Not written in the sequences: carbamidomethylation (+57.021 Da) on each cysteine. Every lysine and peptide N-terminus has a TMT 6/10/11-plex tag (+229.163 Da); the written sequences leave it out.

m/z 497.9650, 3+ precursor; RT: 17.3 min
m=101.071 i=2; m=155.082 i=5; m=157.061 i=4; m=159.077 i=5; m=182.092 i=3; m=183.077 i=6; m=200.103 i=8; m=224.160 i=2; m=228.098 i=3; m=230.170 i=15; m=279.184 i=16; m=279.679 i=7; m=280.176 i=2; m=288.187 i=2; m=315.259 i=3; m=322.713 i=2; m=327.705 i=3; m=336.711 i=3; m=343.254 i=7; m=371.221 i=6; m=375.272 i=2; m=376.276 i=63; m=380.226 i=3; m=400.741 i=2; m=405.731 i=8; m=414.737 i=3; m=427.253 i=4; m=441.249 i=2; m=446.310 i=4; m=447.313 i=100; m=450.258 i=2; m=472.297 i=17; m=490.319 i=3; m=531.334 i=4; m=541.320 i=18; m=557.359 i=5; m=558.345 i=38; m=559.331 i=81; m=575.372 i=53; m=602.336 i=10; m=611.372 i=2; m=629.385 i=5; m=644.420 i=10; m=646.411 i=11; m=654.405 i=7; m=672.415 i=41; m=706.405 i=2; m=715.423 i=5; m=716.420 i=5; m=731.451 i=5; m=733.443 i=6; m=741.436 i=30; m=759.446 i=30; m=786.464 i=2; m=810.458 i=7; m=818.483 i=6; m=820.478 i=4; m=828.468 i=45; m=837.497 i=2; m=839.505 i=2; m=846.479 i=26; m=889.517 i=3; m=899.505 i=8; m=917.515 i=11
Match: IESLSSAQAK
Match confidence: confident, 99%
PTMs: only the fixed ones
Molecular formula: C59[13C]8H116N14[15N]2O21
Mass error: +1.5 ppm
Protein match: Transmembrane 9 superfamily member (CHLRE_10g439850v5, A8IIL1)
Protein positions: 103-112
Protein's organism: Chlamydomonas reinhardtii
Measured neutral mass: 1490.873 Da
Order not shown by the fragments: none
Assignments:
101.07,Q immonium
159.08,int(SA)
200.10,int(AQ)
224.16,y_2^2
230.17,whole tag
279.68,y_3-NH3^2
288.19,y_3^2
315.26,a_1
343.25,b_1
376.28,y_1
447.31,y_2
472.30,b_2
531.33,a_3
541.32,b_3-H2O
557.36,y_3-H2O
558.35,y_3-NH3
559.33,b_3
575.37,y_3
629.39,y_4-NH3
644.42,a_4
646.41,y_4
654.41,b_4-H2O
672.42,b_4
716.42,y_5-NH3
731.45,a_5
733.44,y_5
741.44,b_5-H2O
759.45,b_5
818.48,a_6
820.48,y_6
828.47,b_6-H2O
846.48,b_6
889.52,a_7
899.51,b_7-H2O
917.52,b_7

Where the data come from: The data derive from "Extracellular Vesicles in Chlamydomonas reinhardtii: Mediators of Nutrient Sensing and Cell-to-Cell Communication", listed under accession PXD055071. The sample was obtained from Chlamydomonas reinhardtii. The sample: material: extracellular vesicles from culture medium. Digestion protease: trypsin. Fragmentation by HCD; spectra measured on Orbitrap Fusion.